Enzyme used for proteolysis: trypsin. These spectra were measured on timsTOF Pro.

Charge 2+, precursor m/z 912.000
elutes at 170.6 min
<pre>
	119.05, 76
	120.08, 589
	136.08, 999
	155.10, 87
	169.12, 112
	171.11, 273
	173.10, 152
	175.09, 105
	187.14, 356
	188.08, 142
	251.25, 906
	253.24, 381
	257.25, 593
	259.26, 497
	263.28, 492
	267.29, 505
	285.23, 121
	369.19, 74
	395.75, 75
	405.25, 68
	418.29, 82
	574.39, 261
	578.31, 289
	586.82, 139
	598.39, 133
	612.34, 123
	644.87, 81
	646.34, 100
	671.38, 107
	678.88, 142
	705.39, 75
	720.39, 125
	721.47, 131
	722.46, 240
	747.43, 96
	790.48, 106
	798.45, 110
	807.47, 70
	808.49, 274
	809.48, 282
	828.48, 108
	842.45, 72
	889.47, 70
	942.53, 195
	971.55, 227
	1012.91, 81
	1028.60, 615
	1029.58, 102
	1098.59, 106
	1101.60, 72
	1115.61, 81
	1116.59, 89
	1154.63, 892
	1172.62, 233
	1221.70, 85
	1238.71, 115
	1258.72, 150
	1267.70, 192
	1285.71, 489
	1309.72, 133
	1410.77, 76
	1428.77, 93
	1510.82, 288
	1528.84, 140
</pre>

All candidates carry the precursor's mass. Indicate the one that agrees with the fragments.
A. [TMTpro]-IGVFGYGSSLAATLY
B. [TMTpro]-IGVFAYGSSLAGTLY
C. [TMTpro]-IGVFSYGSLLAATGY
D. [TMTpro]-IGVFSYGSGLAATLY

(D)
How many b and y ions match? 5 for A, 3 for B, 5 for C and 8 for D.

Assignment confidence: 99%
Ion assignments: 418.29 (b1) | 574.39 (b3) | 808.49 (b5) | 971.55 (b6) | 1115.61 (b8) | 1172.62 (b9) | 1285.71 (b10) | 1528.84 (b13) | 790.48 (b5-H2O) | 1154.63 (b9-H2O) | 1267.70 (b10-H2O) | 1510.82 (b13-H2O) | 120.08 (Imm-F) | 136.08 (Imm-Y)